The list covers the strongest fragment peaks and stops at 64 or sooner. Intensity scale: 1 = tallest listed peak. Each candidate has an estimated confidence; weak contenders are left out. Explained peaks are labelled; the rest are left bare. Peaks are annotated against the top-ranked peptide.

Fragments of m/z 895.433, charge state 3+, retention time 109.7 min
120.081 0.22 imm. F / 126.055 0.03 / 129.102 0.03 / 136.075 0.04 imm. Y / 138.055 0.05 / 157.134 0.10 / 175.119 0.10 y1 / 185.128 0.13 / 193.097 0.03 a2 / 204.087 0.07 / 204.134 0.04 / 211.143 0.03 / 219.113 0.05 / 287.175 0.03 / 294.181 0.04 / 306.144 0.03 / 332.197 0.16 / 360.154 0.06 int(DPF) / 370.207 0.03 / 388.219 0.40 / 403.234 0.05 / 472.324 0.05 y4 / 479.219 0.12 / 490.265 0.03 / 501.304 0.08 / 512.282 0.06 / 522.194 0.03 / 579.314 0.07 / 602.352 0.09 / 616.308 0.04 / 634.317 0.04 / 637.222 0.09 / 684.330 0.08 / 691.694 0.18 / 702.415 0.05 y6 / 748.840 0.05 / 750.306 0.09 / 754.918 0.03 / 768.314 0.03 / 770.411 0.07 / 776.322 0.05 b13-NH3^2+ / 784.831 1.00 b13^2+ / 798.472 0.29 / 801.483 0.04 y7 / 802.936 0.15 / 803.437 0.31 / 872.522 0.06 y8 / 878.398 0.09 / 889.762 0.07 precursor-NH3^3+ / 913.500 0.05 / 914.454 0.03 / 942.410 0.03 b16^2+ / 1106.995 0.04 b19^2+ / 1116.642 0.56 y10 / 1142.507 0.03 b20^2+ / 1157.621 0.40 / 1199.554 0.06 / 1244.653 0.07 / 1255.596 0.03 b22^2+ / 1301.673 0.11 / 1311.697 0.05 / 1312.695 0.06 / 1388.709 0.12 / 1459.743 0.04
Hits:
1) GYFEDRRPSANC(cam)DPFAVTEALIR - 0.90
Modifications: carbamidomethylation on C12
Molecular formula: C117H178N34O37S
Monoisotopic mass: 2683.2813 Da
Matched intensity: 37%
Bond coverage: 7 of 22
Source protein: Glutamine synthetase (GLUL, P15103)
Taxon: Bos taurus
Order taken from the database: G1-D13, P14-F15, T18-E19
Looks chimeric with: AIFASGSPFDPVTLPSGK (2+), giving b2 = 185.128; y2 = 204.134; b3 = 332.197; y4 = 388.219; b4 = 403.234; b5 = 490.265; y5 = 501.304; y6 = 602.352; b7 = 634.317; y8 = 798.472; y9 = 913.500; y11 = 1157.621; y12 = 1244.653; y13 = 1301.673; y14 = 1388.709; y15 = 1459.743

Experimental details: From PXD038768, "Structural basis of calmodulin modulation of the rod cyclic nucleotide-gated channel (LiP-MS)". Organism: Bos taurus. Sample details: material: rod outer segment membranes. Proteins were digested with trypsin. Recorded with HCD fragmentation (instrument: Orbitrap Exploris 480).